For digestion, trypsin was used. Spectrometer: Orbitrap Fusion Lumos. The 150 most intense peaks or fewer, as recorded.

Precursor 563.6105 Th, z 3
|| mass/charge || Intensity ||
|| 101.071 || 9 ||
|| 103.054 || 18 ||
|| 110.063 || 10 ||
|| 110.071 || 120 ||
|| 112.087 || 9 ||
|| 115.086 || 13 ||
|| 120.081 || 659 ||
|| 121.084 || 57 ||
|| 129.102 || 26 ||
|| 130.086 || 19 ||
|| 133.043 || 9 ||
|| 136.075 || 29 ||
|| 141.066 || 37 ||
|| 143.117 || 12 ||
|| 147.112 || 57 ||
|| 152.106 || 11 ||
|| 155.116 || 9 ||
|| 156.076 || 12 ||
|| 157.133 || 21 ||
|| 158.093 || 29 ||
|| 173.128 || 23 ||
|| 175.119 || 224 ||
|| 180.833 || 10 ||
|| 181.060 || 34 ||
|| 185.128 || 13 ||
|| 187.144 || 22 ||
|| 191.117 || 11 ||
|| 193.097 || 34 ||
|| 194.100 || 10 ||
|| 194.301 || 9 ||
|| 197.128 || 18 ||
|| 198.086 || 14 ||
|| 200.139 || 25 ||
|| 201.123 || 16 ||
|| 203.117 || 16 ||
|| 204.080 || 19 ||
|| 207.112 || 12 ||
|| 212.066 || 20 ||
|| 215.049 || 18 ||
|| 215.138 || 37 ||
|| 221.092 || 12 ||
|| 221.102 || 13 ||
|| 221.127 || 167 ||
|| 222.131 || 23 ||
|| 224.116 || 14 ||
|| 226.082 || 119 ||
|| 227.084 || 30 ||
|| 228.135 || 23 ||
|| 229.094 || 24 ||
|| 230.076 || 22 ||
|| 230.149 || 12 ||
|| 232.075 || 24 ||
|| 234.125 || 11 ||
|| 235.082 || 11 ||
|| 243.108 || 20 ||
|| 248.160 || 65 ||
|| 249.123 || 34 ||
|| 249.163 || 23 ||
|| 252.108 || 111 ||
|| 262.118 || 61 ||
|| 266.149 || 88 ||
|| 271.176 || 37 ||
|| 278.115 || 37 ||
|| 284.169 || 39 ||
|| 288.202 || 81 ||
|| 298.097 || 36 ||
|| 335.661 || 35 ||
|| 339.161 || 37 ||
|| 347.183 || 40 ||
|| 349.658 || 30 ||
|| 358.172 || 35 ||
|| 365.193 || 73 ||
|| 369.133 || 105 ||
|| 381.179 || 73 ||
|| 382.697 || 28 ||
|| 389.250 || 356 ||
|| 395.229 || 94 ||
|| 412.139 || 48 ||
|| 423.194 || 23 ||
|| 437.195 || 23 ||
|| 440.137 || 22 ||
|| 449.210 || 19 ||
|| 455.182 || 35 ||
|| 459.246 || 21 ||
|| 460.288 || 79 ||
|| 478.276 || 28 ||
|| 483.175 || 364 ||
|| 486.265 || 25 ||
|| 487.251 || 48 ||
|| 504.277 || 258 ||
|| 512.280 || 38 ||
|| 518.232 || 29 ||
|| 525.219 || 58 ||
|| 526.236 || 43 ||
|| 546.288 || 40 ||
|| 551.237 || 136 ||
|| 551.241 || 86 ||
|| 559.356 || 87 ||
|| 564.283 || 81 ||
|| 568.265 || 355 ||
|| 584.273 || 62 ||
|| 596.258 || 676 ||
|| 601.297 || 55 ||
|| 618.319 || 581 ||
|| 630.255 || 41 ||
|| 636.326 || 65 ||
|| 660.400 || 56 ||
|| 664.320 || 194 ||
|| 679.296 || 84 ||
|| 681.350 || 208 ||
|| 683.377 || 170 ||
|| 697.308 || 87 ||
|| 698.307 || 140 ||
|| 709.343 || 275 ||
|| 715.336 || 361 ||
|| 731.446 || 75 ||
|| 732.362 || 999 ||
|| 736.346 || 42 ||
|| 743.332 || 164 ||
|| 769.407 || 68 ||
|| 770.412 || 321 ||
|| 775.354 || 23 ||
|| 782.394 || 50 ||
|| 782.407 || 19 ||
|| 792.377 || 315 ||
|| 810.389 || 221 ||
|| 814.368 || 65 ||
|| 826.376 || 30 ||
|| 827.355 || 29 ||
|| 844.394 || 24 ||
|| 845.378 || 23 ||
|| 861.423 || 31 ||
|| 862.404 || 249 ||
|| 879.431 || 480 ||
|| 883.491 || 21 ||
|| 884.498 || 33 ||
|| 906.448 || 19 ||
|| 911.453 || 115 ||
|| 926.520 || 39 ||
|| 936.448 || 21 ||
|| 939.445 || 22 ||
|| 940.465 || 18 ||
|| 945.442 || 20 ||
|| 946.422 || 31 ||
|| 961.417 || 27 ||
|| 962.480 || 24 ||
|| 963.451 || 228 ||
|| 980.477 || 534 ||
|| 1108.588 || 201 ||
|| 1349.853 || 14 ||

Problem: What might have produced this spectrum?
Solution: AC[Carbamidomethyl]HNLLTFNNDTLR (near certain)

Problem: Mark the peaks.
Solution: 175.119 y1, 288.202 y2, 389.250 y3, 504.277 y4, 618.319 y5, 732.362 y6, 879.431 y7, 980.477 y8, 232.075 b2, 369.133 b3, 483.175 b4, 596.258 b5, 709.343 b6, 810.389 b7, 158.093 y1-NH3, 271.176 y2-NH3, 486.265 y4-H2O, 487.251 y4-NH3, 601.297 y5-NH3, 715.336 y6-NH3, 358.172 y6-NH3^2+, 861.423 y7-H2O, 862.404 y7-NH3, 963.451 y8-NH3, 792.377 b7-H2O, 939.445 b8-H2O, 584.273 b10-H2O^2+, 204.080 a2, 455.182 a4, 568.265 a5, 681.350 a6, 782.394 a7, 187.144 LT-CO internal, 197.128 LT-H2O internal, 200.139 NL-CO internal, 215.138 LT internal, 221.127 TF-CO internal, 224.116 HN-CO internal, 228.135 NL internal, 229.094 NN internal, 230.076 ND internal, 234.125 FN-CO internal, 249.123 TF internal, 252.108 HN internal, 262.118 FN internal, 298.097 C[Carbamidomethyl]H internal, 365.193 HNL internal, 412.139 C[Carbamidomethyl]HN internal, 478.276 HNLL internal, 525.219 C[Carbamidomethyl]HNL internal, 110.071 imm. H, 112.087 imm. R-NH3, 120.081 imm. F, 133.043 imm. C(cam), 121.084 imm. F iso1, 222.131 TF-CO internal iso1

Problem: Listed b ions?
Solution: b2, b3, b4, b5, b6 and b7.

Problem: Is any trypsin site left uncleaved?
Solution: The peptide contains none.

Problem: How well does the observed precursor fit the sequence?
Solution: A theoretical m/z of 563.6106 puts the error at -0.2 ppm.

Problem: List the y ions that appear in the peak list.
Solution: y1, y2, y3, y4, y5, y6, y7 and y8.